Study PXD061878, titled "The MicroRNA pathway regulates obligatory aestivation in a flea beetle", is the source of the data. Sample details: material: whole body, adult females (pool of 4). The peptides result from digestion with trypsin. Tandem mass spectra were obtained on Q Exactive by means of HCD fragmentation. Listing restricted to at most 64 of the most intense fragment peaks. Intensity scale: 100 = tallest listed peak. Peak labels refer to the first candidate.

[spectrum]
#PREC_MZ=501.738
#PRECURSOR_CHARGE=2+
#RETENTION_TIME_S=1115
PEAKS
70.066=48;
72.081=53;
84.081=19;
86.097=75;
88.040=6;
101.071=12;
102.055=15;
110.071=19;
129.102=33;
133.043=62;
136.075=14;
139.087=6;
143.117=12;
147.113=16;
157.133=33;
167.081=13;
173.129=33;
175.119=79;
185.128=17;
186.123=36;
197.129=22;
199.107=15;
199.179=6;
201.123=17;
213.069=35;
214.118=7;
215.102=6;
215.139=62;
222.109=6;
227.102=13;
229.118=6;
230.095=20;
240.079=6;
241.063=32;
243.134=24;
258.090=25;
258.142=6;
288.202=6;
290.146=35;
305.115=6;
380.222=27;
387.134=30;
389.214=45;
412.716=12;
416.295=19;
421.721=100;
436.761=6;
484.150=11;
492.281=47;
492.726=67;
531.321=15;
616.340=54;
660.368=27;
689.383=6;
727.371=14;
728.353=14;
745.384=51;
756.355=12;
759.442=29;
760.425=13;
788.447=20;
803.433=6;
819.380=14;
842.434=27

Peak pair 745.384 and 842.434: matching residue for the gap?
The interval measures 97.050 and matches proline (P), residue mass 97.053.

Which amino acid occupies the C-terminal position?
Residue: arginine (R).

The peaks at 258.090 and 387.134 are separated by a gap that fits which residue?
Peak-to-peak difference 129.044; matches glutamate (E), residue mass 129.043.

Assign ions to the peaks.
175.12  y1 +R
290.15  y2 +D
389.21  y3 +V
616.34  y5 +NL
745.38  y6 +E
842.43  y7 +P
421.72  y7^2
258.09  b2 +C(+57.02)P
387.13  b3 +E
727.37  y6-H2O
728.35  y6-NH3
412.72  y7-H2O^2
240.08  b2-H2O
484.15  b4-NH3
133.04  a1
230.10  a2
492.73  p-H2O^2
199.11  internal PE-CO
215.10  internal VD
227.10  internal PE
70.07  imm. P
72.08  imm. V
86.10  imm. L/I
88.04  imm. D
102.06  imm. E

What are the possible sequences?
1) C(+57.02)PENLVDR, 99%

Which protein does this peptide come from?
Collagen IV NC1 domain-containing protein (PSYICH_LOCUS8565, A0A9P0D0J9), residues 1039 to 1046.

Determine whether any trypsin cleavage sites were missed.
Zero.